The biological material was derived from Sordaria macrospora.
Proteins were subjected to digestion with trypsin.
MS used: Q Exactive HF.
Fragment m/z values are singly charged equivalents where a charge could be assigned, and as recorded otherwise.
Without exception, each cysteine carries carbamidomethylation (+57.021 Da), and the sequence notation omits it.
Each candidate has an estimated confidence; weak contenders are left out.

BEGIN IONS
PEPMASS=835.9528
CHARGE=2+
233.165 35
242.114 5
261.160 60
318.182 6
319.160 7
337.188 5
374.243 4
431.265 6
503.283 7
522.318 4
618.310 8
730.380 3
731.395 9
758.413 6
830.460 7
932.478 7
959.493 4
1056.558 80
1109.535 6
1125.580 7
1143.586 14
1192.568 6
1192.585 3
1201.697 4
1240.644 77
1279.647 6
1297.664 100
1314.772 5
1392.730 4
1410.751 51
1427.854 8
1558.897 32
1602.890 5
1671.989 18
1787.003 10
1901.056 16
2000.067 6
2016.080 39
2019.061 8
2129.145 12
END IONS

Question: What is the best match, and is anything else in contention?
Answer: IFIGPSPEVIDALGDK 99%

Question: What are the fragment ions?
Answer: 233.165 -> a2; 242.114 -> int. GPS; 261.160 -> b2; 318.182 -> int. FIG; 319.160 -> y3; 374.243 -> b3; 431.265 -> b4; 503.283 -> y5; 618.310 -> y6; 731.395 -> y7; 830.460 -> y8; 1056.558 -> y10; 1125.580 -> y11-H2O; 1143.586 -> y11; 1240.644 -> y12; 1279.647 -> y13-H2O; 1297.664 -> y13; 1392.730 -> y14-H2O; 1410.751 -> y14